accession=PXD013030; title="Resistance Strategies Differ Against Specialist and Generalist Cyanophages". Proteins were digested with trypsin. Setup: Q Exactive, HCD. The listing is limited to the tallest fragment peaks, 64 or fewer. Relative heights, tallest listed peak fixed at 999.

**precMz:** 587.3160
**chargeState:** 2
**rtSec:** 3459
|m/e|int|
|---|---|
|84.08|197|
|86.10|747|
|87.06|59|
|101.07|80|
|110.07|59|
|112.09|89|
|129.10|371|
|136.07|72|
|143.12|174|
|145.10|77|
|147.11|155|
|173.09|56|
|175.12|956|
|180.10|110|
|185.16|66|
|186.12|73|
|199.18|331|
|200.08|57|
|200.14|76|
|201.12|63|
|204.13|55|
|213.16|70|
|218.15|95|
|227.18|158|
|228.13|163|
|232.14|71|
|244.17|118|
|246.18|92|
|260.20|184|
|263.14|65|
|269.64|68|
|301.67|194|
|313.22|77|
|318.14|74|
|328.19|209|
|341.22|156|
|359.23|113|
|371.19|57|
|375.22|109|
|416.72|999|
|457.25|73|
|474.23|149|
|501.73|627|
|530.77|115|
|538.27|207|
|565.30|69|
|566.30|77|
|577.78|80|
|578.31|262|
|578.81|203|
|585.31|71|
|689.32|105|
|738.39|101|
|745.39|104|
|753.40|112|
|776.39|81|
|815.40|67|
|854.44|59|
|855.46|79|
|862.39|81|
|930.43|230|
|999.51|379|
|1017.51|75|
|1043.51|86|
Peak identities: 175.12: y1 +R | 301.67: y5^2 | 416.72: y7^2 +TE | 474.23: y8^2 +D | 530.77: y9^2 +L | 227.18: b2 +IL | 999.51: b9 | 585.31: y5-NH3 | 815.40: y7-NH3 | 930.43: y8-NH3 | 1043.51: y9-NH3 | 199.18: a2 | 578.31: parent-H2O^2 | 578.81: parent-NH3^2 | 86.10: imm. L/I | 112.09: imm. R-NH3
Putative peptide: ILDTEGRVDR
Est. probability: 98%
Calculated monoisotopic mass: 1172.6149 Da | Precursor mass error: +2.1 ppm | Bonds covered: 5 of 9 | Observed mass: 1172.617 Da | Stretches of unproven order: T4-E5, G6-D9